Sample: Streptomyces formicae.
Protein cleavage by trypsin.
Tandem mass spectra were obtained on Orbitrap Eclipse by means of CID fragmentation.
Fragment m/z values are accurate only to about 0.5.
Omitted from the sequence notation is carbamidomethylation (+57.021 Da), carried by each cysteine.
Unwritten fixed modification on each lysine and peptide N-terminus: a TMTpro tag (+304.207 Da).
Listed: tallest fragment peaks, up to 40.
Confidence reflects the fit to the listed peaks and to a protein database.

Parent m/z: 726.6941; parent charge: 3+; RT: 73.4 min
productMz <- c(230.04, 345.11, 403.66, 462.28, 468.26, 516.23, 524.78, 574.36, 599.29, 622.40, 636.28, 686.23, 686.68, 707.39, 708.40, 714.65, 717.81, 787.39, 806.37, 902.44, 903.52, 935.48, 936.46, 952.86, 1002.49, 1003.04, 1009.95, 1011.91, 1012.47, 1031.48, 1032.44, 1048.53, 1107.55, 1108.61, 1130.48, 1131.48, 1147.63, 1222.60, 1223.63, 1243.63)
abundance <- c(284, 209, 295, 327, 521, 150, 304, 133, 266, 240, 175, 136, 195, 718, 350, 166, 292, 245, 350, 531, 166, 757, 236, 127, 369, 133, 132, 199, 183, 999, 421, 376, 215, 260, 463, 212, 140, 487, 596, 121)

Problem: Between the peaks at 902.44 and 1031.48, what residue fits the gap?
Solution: The spacing of 129.04 matches glutamate (E), whose residue mass is 129.04.

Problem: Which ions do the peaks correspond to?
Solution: 462.28 y4 | 599.29 y5 | 686.23 y6 | 787.39 y7 | 902.44 y8 | 1031.48 y9 | 516.23 y9^2 | 1130.48 y10 | 1243.63 y11 | 622.40 y11^2 | 686.68 y12^2 | 636.28 b3 | 707.39 b4 | 806.37 b5 | 935.48 b6 | 468.26 b6^2 | 1048.53 b7 | 524.78 b7^2 | 1147.63 b8 | 574.36 b8^2 | 952.86 b15^2 | 1002.49 b16^2 | 708.40 b4 13C | 903.52 y8 13C | 936.46 b6 13C | 1032.44 y9 13C | 1131.48 y10 13C

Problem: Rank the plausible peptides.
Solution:
1. DTDAVELVEDTSHGMVR	confident

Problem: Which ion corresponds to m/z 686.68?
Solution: The peak at m/z 686.68 belongs to y12^2, i.e. the last 12 residues (ELVEDTSHGMVR), charge 2+.

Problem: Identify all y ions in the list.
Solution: y4, y5, y6, y7, y8, y9, y10, y11 and y12.

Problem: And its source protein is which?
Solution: peptide-methionine (R)-S-oxide reductase (KY5_6259, A0A291QIC4), residues 76 to 92.